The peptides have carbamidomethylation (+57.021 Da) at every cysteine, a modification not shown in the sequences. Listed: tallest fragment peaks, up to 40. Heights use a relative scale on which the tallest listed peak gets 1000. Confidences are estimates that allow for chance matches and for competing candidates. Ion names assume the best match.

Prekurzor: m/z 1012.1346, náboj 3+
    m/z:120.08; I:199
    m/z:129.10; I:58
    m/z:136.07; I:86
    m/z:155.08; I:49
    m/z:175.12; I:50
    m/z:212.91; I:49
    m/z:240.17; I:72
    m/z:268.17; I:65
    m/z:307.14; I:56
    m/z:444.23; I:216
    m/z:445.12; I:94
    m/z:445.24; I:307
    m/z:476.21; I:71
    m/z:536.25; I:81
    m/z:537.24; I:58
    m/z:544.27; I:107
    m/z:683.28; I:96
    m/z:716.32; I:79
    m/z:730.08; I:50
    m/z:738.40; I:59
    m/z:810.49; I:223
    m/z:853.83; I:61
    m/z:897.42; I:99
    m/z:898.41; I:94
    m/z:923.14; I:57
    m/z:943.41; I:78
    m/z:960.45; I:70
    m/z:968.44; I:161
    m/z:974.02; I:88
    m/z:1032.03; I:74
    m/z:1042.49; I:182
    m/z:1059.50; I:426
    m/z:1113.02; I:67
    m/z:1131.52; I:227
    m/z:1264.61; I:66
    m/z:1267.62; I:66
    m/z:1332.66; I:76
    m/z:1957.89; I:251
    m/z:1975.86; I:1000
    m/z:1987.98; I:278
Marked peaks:
307.14	y2 +CK
536.25	y4 +TQ
683.28	y5 +M(+15.99)
897.42	y7 +TL
968.44	y8 +A
1131.52	y9 +Y
1975.86	y17
476.21	b4
960.45	b9
1059.50	b10 +V
129.10	y1-H2O
1957.89	y17-H2O
943.41	b9-NH3
1042.49	b10-NH3
155.08	internal-PG
268.17	internal-PGL
544.27	internal-PGLFE
120.08	F immonium
136.07	Y immonium
What it could be:
* M(+15.99)NTLLANGEVPGLFEGDEYATLM(+15.99)TQCK (prob. 90%)
Precursor error: +1.6 ppm | Intensity explained: 61% | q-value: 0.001 | Residues whose order the peaks leave open: M1-L4, L5-E9, P11-E18, T21-L22, T24-Q25, C26-K27

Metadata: The study's record names Homo sapiens and Mus musculus. Experimental condition: method: HCD, Orbitrap MS/MS peak list (MaxQuant). Digestion enzyme: trypsin. Multiply charged fragments may be listed at their singly charged m/z, since the data were charge-deconvoluted.